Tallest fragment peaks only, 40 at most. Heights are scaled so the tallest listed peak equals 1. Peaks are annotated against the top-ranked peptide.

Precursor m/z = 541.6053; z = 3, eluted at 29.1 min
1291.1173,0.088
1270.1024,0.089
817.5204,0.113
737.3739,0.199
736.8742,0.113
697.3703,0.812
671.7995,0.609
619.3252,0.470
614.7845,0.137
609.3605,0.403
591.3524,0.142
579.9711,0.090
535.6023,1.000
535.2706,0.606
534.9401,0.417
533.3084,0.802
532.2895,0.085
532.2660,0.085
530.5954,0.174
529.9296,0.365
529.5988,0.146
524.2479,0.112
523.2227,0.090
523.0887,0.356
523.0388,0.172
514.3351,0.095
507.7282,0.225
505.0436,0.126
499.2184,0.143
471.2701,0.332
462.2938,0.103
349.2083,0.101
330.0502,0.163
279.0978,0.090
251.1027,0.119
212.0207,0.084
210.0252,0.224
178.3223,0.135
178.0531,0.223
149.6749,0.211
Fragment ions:
ion	m/z
y_3 +TTK	349.2083
y_4 +I	462.2938
y_5 +F	609.3605
y_10²⁺	619.3252
y_12²⁺ +GV	697.3703
b_9²⁺	507.7282
y_5-H2O	591.3524
b_9-NH3²⁺	499.2184
p-H2O³⁺	535.6023
Top hit: DNGVDREDLFITTK, 90%
Mods: none
Calculated monoisotopic mass: 1621.7948 Da
Bond coverage: 5 of 13
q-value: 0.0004

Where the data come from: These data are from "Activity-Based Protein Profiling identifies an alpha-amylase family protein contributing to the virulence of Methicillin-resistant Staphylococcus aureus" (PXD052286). Material from Staphylococcus aureus was analysed. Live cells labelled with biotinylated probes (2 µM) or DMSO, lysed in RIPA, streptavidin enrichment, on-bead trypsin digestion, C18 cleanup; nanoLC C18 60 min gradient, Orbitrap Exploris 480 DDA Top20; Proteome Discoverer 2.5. Conditions of this sample: strain: USA300 JE2; material: cells; medium: tryptic soy agar with 100 mM MgCl2; time: 24 h growth; extract: streptavidin enrichment of probe-labelled proteins. Peptides were generated by digestion with trypsin. Note that fragmentation was by CID.